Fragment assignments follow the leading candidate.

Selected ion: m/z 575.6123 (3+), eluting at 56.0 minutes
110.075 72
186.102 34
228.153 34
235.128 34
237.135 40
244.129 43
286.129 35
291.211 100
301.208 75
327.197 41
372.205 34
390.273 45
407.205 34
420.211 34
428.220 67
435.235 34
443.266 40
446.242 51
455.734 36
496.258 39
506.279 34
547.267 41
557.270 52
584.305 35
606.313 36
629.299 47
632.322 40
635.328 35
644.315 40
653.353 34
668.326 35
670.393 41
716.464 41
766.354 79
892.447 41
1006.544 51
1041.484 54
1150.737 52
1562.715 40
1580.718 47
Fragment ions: 496.258 is y4, 668.326 is y6, 455.734 is b6++, 1041.484 is y9-H2O, 892.447 is b6-H2O
Top candidate: [iTRAQ4plex]-HVREEDFTASFSR, 0.90
PTMs: an iTRAQ 4-plex tag on the N-terminus
Molecular formula: C72[13C]3H113N22[15N]O24
Mass error: -14.4 ppm
Matched intensity: 11%
Organism: Acidithiobacillus ferrooxidans
Neutral mass: 1723.815 Da

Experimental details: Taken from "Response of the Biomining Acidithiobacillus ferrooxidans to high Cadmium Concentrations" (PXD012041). The origin of the sample is Acidithiobacillus ferrooxidans ATCC 53993. The sample: strain: ATCC 53993; material: cells; itraq mix: control (114), adapted to 100 mM CdSO4 (115), 60 min shock in 75 mM CdSO4 (116). The protease here was trypsin. The spectra were recorded on TripleTOF 5600.